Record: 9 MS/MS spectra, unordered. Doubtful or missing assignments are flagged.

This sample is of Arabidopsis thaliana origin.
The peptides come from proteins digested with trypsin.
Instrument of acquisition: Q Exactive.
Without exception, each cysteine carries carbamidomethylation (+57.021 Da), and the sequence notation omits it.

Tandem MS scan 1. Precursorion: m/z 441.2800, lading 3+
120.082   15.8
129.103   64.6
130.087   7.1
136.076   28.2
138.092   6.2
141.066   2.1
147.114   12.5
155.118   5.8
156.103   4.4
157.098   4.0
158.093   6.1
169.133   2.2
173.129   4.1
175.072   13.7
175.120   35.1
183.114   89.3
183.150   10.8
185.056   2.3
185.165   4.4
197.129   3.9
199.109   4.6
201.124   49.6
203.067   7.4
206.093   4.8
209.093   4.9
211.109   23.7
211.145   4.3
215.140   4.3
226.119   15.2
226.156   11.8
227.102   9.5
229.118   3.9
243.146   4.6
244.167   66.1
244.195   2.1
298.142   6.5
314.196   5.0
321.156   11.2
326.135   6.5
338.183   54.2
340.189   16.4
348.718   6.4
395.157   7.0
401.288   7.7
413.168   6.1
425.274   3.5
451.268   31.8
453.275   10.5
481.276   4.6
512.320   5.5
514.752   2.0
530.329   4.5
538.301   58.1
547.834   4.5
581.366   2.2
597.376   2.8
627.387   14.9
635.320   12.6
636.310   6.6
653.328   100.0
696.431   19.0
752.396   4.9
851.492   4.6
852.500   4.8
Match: KVGVNKPELLPK (90%)
Mass error: +4.0 ppm
Identified fragments: [(147.114, "y(1)+"), (244.167, "y(2)+"), (696.431, "y(6)+"), (348.718, "y(6)++"), (547.834, "y(10)++"), (597.376, "y(11)++"), (852.500, "b(8)+"), (129.103, "y(1)-H2O+"), (130.087, "y(1)-NH3+"), (226.156, "y(2)-H2O+"), (581.366, "y(5)-H2O+"), (211.145, "b(2)-NH3+"), (481.276, "b(5)-NH3+")]

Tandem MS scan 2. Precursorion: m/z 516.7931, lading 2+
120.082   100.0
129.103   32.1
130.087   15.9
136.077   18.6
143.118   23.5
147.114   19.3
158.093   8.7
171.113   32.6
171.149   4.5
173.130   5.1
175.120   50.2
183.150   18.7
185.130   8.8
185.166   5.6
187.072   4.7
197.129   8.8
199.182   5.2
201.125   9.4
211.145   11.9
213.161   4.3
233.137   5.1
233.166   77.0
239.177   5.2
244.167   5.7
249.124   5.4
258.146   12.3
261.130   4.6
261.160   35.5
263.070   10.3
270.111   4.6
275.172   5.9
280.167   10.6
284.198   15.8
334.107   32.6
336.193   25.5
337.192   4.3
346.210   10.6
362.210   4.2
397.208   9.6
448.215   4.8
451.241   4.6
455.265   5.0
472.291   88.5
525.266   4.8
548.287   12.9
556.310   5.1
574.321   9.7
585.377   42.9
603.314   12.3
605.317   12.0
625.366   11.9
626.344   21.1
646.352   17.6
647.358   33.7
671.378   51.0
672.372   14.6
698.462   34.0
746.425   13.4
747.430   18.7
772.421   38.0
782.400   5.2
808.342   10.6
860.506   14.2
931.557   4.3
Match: LFTPS(fo)LAQK (90%)
Mass error: +6.3 ppm
Identified fragments: [(147.114, "y(1)+"), (275.172, "y(2)+"), (346.210, "y(3)+"), (574.321, "y(5)+"), (671.378, "y(6)+"), (336.193, "y(6)++"), (772.421, "y(7)+"), (261.160, "b(2)+"), (362.210, "b(3)+"), (129.103, "y(1)-H2O+"), (130.087, "y(1)-NH3+"), (258.146, "y(2)-NH3+"), (556.310, "y(5)-H2O+"), (451.241, "y(8)-H2O++"), (233.166, "a(2)+"), (397.208, "internal PS(fo)LA"), (525.266, "internal PS(fo)LAQ"), (120.082, "imm F")]

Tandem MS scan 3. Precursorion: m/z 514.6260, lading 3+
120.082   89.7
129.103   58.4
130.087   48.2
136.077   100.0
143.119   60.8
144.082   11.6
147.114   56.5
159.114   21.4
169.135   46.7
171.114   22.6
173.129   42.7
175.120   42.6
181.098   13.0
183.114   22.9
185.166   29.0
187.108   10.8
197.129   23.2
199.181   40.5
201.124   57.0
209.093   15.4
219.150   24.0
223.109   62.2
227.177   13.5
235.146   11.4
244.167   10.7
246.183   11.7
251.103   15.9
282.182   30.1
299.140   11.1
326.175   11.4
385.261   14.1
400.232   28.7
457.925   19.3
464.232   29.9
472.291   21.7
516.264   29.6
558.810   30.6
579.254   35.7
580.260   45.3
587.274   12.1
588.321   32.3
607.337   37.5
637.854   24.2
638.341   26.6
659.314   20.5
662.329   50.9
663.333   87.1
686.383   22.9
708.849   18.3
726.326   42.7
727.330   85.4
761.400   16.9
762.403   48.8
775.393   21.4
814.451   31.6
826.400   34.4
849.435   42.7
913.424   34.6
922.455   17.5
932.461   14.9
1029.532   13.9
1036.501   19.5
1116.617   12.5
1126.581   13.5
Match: AVPVELTDRDSLVK (90%)
Mass error: +6.5 ppm
Identified fragments: [(147.114, "y(1)+"), (246.183, "y(2)+"), (588.321, "y(10)++"), (637.854, "y(11)++"), (686.383, "y(12)++"), (457.925, "y(12)+++"), (171.114, "b(2)+"), (129.103, "y(1)-H2O+"), (130.087, "y(1)-NH3+"), (814.451, "y(7)-H2O+"), (143.119, "a(2)+")]

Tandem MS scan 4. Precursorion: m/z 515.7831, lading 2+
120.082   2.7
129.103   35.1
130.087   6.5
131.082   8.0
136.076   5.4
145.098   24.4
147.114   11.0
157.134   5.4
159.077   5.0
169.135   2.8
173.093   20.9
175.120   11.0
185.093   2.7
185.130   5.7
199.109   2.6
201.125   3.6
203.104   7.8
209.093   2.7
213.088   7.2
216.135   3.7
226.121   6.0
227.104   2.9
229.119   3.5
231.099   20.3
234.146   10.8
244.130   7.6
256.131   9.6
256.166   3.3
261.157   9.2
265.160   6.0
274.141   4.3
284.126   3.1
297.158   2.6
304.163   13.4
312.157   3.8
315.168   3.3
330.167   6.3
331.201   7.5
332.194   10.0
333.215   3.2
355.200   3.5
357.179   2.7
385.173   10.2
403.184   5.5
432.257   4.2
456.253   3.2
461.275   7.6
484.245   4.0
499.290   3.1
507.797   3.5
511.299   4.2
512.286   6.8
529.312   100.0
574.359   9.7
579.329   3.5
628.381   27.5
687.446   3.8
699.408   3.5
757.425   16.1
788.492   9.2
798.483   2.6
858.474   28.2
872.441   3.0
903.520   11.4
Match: TATEVPSAVR (99%)
Mass error: +6.0 ppm
Identified fragments: [(175.120, "y(1)+"), (432.257, "y(4)+"), (529.312, "y(5)+"), (265.160, "y(5)++"), (628.381, "y(6)+"), (757.425, "y(7)+"), (858.474, "y(8)+"), (173.093, "b(2)+"), (274.141, "b(3)+"), (403.184, "b(4)+"), (511.299, "y(5)-H2O+"), (512.286, "y(5)-NH3+"), (456.253, "y(9)-H2O++"), (256.131, "b(3)-H2O+"), (385.173, "b(4)-H2O+"), (484.245, "b(5)-H2O+"), (145.098, "a(2)+"), (131.082, "internal SA-CO"), (159.077, "internal SA"), (185.093, "internal PS"), (201.125, "internal EV-CO"), (203.104, "internal TE-CO"), (213.088, "internal TE-H2O"), (229.119, "internal EV"), (231.099, "internal TE"), (312.157, "internal TEV-H2O"), (330.167, "internal TEV"), (355.200, "internal VPSA")]

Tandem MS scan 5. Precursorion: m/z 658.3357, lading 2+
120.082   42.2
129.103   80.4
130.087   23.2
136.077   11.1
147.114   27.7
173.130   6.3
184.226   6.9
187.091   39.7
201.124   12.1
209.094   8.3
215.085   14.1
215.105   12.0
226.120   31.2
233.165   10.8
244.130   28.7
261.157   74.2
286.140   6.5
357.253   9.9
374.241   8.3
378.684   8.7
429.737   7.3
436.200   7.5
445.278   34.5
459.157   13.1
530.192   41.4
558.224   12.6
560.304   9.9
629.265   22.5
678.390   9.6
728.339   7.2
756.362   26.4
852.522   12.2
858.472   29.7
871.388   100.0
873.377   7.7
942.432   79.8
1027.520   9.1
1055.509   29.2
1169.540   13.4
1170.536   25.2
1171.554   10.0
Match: M(ox)IED(-h2o)AVVDALNK (50%) / M(ox)IE(-h2o)DAVVDALNK (40%)
Too few site-determining ions to place the modification firmly.
Identified fragments (top candidate): [(147.114, "y(1)+"), (261.157, "y(2)+"), (374.241, "y(3)+"), (445.278, "y(4)+"), (560.304, "y(5)+"), (558.224, "b(5)+"), (756.362, "b(7)+"), (871.388, "b(8)+"), (942.432, "b(9)+"), (1055.509, "b(10)+"), (129.103, "y(1)-H2O+"), (130.087, "y(1)-NH3+"), (244.130, "y(2)-NH3+"), (1027.520, "a(10)+"), (215.105, "internal VD"), (286.140, "internal VDA")]

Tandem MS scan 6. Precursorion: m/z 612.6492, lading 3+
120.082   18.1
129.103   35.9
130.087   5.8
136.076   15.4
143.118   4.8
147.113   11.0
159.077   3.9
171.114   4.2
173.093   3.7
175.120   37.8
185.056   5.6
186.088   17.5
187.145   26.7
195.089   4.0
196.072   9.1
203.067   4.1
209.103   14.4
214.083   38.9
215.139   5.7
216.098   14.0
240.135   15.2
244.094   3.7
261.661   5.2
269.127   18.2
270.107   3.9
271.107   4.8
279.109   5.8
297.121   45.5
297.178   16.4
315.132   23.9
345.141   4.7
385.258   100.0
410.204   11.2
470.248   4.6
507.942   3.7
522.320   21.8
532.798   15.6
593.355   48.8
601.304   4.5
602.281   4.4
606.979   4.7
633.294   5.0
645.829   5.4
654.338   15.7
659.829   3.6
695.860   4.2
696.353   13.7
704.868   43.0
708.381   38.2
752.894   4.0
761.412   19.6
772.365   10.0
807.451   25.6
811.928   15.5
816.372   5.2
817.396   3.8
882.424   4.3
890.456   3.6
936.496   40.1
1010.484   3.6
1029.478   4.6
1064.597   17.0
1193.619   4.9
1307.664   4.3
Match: (fo)-NATLTNEKEVDAHPIR (45%) / (fo)-NATLTNEKEVDAHPLR (45%)
These differ only by I and L, which have the same mass.
Identified fragments (top candidate): [(175.120, "y(1)+"), (385.258, "y(3)+"), (522.320, "y(4)+"), (261.661, "y(4)++"), (593.355, "y(5)+"), (297.178, "y(5)++"), (708.381, "y(6)+"), (807.451, "y(7)+"), (936.496, "y(8)+"), (1064.597, "y(9)+"), (532.798, "y(9)++"), (1193.619, "y(10)+"), (1307.664, "y(11)+"), (654.338, "y(11)++"), (704.868, "y(12)++"), (761.412, "y(13)++"), (507.942, "y(13)+++"), (811.928, "y(14)++"), (214.083, "b(2)+"), (315.132, "b(3)+"), (1029.478, "b(9)+"), (645.829, "y(11)-NH3++"), (695.860, "y(12)-H2O++"), (696.353, "y(12)-NH3++"), (752.894, "y(13)-NH3++"), (196.072, "b(2)-H2O+"), (297.121, "b(3)-H2O+"), (410.204, "b(4)-H2O+"), (882.424, "b(8)-H2O+"), (186.088, "a(2)+"), (606.979, "parent-NH3+++"), (173.093, "internal AT"), (187.145, "internal TL-CO"), (209.103, "internal AH"), (215.139, "internal TL"), (216.098, "internal TN"), (244.094, "internal NE"), (345.141, "internal TNE")]

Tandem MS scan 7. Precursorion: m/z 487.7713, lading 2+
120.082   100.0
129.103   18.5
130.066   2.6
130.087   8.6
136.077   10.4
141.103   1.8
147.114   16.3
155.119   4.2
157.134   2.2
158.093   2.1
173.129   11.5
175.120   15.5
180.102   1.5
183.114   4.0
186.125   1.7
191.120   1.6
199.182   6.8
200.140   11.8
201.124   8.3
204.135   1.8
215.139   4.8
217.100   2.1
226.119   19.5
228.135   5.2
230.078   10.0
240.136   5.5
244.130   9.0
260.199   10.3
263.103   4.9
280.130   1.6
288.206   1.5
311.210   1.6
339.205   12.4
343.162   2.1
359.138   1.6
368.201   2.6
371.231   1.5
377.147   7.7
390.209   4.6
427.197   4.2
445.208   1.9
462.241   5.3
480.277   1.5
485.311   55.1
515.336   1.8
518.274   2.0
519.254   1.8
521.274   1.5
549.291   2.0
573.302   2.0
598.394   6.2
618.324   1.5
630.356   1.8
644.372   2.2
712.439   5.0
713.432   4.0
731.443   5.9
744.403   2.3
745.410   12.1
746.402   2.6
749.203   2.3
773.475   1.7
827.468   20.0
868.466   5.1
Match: FN(deam)NIPQIK (99%)
Mass error: +4.9 ppm
Identified fragments: [(147.114, "y(1)+"), (260.199, "y(2)+"), (485.311, "y(4)+"), (598.394, "y(5)+"), (712.439, "y(6)+"), (827.468, "y(7)+"), (263.103, "b(2)+"), (377.147, "b(3)+"), (129.103, "y(1)-H2O+"), (130.087, "y(1)-NH3+"), (371.231, "y(3)-NH3+"), (359.138, "b(3)-H2O+"), (200.140, "internal NI-CO"), (226.119, "internal PQ"), (228.135, "internal NI"), (230.078, "internal N(deam)N"), (339.205, "internal IPQ"), (343.162, "internal N(deam)NI"), (120.082, "imm F")]

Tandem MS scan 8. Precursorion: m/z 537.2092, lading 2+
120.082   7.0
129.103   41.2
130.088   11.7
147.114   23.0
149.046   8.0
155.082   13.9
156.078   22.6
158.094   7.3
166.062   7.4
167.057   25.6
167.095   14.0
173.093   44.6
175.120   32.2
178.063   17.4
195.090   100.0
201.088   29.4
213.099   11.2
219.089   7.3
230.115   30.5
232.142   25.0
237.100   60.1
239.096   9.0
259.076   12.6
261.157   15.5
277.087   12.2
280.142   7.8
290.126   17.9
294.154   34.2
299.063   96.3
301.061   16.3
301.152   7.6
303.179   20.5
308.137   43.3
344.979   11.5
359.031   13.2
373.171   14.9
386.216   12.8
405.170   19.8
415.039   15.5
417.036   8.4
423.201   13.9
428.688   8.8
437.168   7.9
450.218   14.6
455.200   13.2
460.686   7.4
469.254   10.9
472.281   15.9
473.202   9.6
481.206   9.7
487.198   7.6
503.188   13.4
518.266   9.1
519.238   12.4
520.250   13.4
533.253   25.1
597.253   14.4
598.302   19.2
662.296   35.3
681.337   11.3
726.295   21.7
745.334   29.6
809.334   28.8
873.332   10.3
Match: AEM(ox)EMM(diox)AGR (45%) / AEM(ox)EM(diox)MAGR (45%)
Too few site-determining ions to place the modification firmly.
Identified fragments (top candidate): [(175.120, "y(1)+"), (232.142, "y(2)+"), (303.179, "y(3)+"), (597.253, "y(5)+"), (726.295, "y(6)+"), (873.332, "y(7)+"), (437.168, "y(7)++"), (201.088, "b(2)+"), (158.094, "y(1)-NH3+"), (809.334, "y(7)-CH4SO+"), (405.170, "y(7)-CH4SO++"), (173.093, "a(2)+")]

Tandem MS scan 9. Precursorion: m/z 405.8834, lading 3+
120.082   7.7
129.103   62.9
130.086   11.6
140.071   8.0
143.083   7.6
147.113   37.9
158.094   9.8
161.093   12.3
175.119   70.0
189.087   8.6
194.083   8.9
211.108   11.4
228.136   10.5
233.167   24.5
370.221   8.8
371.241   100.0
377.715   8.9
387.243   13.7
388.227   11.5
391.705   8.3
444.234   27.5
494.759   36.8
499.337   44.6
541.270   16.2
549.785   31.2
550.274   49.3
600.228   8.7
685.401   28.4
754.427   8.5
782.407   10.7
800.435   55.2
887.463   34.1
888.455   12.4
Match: VQTSS(fo)GEKPVR (85%) / VQTS(fo)SGEKPVR (5%)
Too few site-determining ions to place the modification firmly.
Mass error: +2.3 ppm
Identified fragments (top candidate): [(175.119, "y(1)+"), (371.241, "y(3)+"), (499.337, "y(4)+"), (685.401, "y(6)+"), (800.435, "y(7)+"), (887.463, "y(8)+"), (444.234, "y(8)++"), (494.759, "y(9)++"), (228.136, "b(2)+"), (158.094, "y(1)-NH3+"), (549.785, "y(10)-H2O++"), (550.274, "y(10)-NH3++"), (211.108, "b(2)-NH3+"), (161.093, "internal TS-CO"), (189.087, "internal TS")]